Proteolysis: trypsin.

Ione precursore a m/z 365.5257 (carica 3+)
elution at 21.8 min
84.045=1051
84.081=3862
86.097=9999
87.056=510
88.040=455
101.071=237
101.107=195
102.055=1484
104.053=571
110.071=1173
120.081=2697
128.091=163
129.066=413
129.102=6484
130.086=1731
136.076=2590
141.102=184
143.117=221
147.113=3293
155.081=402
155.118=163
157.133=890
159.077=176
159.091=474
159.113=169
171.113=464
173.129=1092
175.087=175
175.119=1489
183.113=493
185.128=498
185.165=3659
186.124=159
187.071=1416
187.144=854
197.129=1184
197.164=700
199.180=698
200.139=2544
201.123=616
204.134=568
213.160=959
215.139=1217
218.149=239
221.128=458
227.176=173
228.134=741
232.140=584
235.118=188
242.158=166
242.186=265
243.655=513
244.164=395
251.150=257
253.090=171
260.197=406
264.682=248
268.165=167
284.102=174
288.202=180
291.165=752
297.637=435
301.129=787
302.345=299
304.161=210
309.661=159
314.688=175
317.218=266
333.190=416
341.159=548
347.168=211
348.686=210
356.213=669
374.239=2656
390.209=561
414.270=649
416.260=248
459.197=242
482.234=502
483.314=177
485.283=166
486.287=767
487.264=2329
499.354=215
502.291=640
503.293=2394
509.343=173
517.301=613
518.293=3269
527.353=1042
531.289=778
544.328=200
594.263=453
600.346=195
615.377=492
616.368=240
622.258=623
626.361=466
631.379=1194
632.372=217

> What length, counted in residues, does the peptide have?
It contains 10 residues.

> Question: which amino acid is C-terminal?
That is lysine (K).

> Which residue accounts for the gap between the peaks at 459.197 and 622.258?
A residue mass of 163.063, that of tyrosine (Y), matches the observed gap of 163.061.

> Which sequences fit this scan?
YHTGYVGGLK
Confidence in the match: 0.99
Other possibilities: none close

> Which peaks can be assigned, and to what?
m/z 147.113: y1
m/z 260.197: y2
m/z 317.218: y3
m/z 159.113: y3^2
m/z 374.239: y4
m/z 301.129: b2
m/z 459.197: b4
m/z 622.258: b5
m/z 129.102: y1-18
m/z 130.086: y1-17
m/z 242.186: y2-18
m/z 594.263: a5
m/z 228.134: internal-GGL
m/z 84.081: imm. K-17
m/z 86.097: imm. L/I
m/z 101.107: imm. K
m/z 110.071: imm. H
m/z 136.076: imm. Y

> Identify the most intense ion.
m/z 86.097 is due to imm. L/I, that is, the immonium ion of leucine or isoleucine.

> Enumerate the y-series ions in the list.
y1, y2, y3 and y4.

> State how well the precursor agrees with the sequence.
Computed m/z 365.5258, giving -0.3 ppm error.

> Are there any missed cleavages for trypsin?
It has none.